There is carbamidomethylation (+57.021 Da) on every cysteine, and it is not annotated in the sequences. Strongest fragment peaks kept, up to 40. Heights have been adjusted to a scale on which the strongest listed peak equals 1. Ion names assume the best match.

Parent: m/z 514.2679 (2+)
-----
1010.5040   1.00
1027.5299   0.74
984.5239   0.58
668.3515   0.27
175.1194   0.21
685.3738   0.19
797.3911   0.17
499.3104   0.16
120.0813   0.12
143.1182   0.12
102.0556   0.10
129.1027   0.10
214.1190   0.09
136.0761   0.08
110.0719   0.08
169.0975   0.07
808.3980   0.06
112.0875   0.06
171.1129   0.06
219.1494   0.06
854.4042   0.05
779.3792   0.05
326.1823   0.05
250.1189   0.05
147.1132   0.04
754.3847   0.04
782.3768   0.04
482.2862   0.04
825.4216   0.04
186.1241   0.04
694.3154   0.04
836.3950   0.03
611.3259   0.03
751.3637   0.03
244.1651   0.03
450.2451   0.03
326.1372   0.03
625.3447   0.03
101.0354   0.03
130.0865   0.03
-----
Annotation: 102.0556 is immonium E, 112.0875 is immonium R-NH3, 175.1194 is y1, 754.3847 is a8, 782.3768 is b8, 797.3911 is y8-NH3, 836.3950 is b9-NH3, 854.4042 is y9-NH3, 1027.5299 is precursor
Rank 1: RGVGADPEAR (prob. 60%)
Observed mass: 1026.521 Da

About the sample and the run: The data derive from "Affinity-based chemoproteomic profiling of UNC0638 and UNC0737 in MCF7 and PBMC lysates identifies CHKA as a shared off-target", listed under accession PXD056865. organism=Homo sapiens. Recorded for this sample: strain: MCF7; material: whole cell lysate; extract: affinity pull-down on immobilised UNC0965 (biotinylated UNC0638). Peptides were generated by digestion with trypsin. Instrument for these spectra: Q Exactive. Fragment m/z values are singly charged equivalents where a charge could be assigned, and as recorded otherwise.